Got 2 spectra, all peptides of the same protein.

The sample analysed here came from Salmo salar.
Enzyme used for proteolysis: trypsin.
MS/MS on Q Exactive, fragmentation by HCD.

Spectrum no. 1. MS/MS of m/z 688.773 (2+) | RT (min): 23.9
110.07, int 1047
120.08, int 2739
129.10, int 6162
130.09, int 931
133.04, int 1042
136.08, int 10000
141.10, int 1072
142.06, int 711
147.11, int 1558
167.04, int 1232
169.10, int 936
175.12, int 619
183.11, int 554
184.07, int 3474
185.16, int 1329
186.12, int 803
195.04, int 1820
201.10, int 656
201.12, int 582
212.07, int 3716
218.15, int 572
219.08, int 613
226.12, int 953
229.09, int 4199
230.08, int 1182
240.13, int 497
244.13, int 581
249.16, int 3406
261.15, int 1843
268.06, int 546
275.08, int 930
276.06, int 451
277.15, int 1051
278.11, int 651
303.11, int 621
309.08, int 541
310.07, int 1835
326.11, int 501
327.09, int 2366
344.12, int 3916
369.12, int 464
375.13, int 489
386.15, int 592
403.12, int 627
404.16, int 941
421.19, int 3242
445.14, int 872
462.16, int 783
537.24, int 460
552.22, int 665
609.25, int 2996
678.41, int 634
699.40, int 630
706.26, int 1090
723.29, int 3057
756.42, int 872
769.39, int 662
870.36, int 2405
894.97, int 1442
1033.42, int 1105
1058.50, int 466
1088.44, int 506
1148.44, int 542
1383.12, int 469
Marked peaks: 136.08 -> immonium Y; 129.10 -> y(1)-H2O; 229.09 -> b(2); 344.12 -> b(3); 212.07 -> b(2)-NH3; 421.19 -> y(3); 723.29 -> y(6); 609.25 -> y(5); 120.08 -> immonium F; 870.36 -> y(7); 327.09 -> b(3)-NH3; 261.15 -> y(2); 147.11 -> y(1); 230.08 -> ND internal; 1033.42 -> y(8); 706.26 -> y(6)-NH3; 133.04 -> immonium C(cam); 404.16 -> y(3)-NH3; 130.09 -> y(1)-NH3; 275.08 -> C[+57.0215]N internal; 552.22 -> y(4); 201.10 -> a(2); 303.11 -> NGM internal; 244.13 -> y(2)-NH3; 1148.44 -> y(9); 326.11 -> b(3)-H2O
Candidate: NNDYFNGMC[+57.0215]NK, probability 0.99

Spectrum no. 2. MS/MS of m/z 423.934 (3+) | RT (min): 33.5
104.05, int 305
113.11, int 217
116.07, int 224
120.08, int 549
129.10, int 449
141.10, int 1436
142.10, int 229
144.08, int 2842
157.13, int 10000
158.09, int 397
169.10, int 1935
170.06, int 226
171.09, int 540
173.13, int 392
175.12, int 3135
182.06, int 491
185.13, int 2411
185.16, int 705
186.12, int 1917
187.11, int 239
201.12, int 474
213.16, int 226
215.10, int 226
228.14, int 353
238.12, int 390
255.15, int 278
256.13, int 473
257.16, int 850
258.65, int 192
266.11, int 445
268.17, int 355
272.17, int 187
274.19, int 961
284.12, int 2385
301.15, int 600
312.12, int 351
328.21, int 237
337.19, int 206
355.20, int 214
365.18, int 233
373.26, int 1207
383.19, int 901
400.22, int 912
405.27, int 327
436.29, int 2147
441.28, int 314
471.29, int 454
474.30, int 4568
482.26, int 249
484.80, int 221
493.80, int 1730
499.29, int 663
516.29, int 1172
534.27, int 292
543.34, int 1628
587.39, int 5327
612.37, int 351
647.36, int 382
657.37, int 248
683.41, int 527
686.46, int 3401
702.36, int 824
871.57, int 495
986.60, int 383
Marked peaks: 157.13 -> a(2); 587.39 -> y(5); 474.30 -> y(4); 686.46 -> y(6); 175.12 -> y(1); 185.13 -> b(2); 436.29 -> y(7)++; 493.80 -> y(8)++; 543.34 -> y(9)++; 373.26 -> y(3); 274.19 -> y(2); 400.22 -> VDK[+57.0215] internal; 257.16 -> y(2)-NH3; 185.16 -> LV-CO internal; 499.29 -> VDK[+57.0215]V internal; 301.15 -> DK[+57.0215] internal; 683.41 -> b(6); 871.57 -> y(7); 201.12 -> TV internal; 158.09 -> y(1)-NH3; 173.13 -> TV-CO internal; 986.60 -> y(8); 187.11 -> VD-CO internal; 213.16 -> LV internal; 215.10 -> VD internal; 484.80 -> y(8)-H2O++
Candidate: ALVDK[+57.0215]VITVVR, probability 0.90

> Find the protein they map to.
Complement component C9 (c9, A0A1S3LT49).

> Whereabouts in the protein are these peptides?
NNDYFNGMCNK (178-188), ALVDKVITVVR (419-429).

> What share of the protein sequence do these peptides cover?
4% of the protein: 22 of 602 residues.